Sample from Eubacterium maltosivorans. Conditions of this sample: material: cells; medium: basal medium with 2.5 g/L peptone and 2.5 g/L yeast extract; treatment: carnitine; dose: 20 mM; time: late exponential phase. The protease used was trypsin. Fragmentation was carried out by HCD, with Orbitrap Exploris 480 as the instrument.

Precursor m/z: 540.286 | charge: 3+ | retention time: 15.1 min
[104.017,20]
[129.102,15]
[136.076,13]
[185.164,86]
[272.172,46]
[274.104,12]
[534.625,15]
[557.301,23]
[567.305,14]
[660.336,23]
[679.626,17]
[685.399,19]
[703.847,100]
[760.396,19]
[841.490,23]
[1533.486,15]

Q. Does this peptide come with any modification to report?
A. None.

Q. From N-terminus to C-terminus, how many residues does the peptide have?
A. 15 amino acid residues.

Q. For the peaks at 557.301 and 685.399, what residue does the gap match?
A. Peak-to-peak difference 128.098; matches lysine (K), residue mass 128.095.

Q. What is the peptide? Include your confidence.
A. VISGEYEGVKGVEPR (secure, 99%)

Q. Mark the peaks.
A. y2+ at 272.17 | y5+ at 557.30 | y6+ at 685.40 | y8+ at 841.49 | y10++ at 567.31 | y12++ at 660.34 | y13++ at 703.85 | y14++ at 760.40 | a2+ at 185.16 | int SGE at 274.10 | Imm-Y at 136.08

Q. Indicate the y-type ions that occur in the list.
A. y2, y5, y6, y8, y10, y12, y13 and y14.

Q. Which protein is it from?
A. Pirin family protein (CPZ25_003805, A0A4P9C558), residues 153 to 167.